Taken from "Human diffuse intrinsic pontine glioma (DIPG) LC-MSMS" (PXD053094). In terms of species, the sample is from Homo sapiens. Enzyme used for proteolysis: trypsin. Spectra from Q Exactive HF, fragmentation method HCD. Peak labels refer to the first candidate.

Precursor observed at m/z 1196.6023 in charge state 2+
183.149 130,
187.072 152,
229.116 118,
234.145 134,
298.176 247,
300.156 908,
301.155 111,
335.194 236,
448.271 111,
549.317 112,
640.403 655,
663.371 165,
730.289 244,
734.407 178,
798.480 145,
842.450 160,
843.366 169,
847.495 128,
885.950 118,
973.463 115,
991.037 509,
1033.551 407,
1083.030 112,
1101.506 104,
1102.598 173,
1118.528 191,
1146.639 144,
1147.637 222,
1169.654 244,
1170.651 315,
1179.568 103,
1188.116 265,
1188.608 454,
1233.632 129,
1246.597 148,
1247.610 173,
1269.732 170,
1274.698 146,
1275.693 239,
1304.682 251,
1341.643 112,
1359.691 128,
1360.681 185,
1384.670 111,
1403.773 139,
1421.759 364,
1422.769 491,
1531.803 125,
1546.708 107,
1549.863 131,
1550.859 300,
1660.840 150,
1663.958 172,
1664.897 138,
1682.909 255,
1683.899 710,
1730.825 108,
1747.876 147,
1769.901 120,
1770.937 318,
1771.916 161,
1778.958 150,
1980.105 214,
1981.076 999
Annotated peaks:
ion	m/z
y2	234.145
y3	335.194
y4	448.271
y5	549.317
y6	663.371
y7	734.407
y8	847.495
y10	1033.551
y11	1146.639
y12	1274.698
y13	1421.759
y14	1549.863
b2	229.116
b6	730.289
b7	843.366
b9	1118.528
b10	1246.597
b11	1359.691
y13-H2O	1403.773
b9-NH3	1101.506
b11-H2O	1341.643
p-NH3^2	1188.116
internal-IGE	300.156
p-NH3^2 isotope	1188.608
b10 isotope	1247.610
y13 isotope	1422.769
Match: VEEEQDLKFQIGELANTLTSK
Confidence in the match: fairly high
Modifications: none
Chemical formula: C104H170N26O38
Error: -11.2 ppm
Protein match: Formin-binding protein 4 (FNBP4, Q8N3X1)
Residues: 520-540
Species: Homo sapiens